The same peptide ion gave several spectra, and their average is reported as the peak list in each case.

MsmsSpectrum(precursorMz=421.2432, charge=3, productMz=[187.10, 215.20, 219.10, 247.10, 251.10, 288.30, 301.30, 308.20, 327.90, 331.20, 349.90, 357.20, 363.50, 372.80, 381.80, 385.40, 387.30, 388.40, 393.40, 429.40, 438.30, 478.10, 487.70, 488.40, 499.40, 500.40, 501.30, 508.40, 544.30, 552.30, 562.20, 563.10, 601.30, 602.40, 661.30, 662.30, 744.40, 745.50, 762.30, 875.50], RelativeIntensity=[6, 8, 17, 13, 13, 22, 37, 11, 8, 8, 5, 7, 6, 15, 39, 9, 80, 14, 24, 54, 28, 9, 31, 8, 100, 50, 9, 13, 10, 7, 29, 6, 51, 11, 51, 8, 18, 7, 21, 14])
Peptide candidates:
  FVGEEVTLVLR (99%)
Intensity explained: 77%
Cleavages seen: 7 of 10
Source protein: Ribosome maturation factor RimP (rimP, P0A8A8)
Location: 94-104
Taxon: Escherichia coli
Residues the ladder does not order: F1-V2, G3-E5
Marked peaks:
499.40	y9-H2O++
387.30	y3
429.40	b8-H2O++
661.30	b6
601.30	y5
381.80	b7++
301.30	y5++
487.70	b9++
562.20	b5
438.30	b8++
288.30	y2
762.30	b7
219.10	a2
372.80	b7-H2O++
388.40	y3 isotope
875.50	b8
508.40	y9++
247.10	b2
602.40	y5 isotope
544.30	b10++
331.20	b6++
662.30	b6 isotope
563.10	b5 isotope

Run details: The sample was obtained from Escherichia coli. Fragment ions were generated by CID. MS2 resolution: low (0.5 m/z tolerance).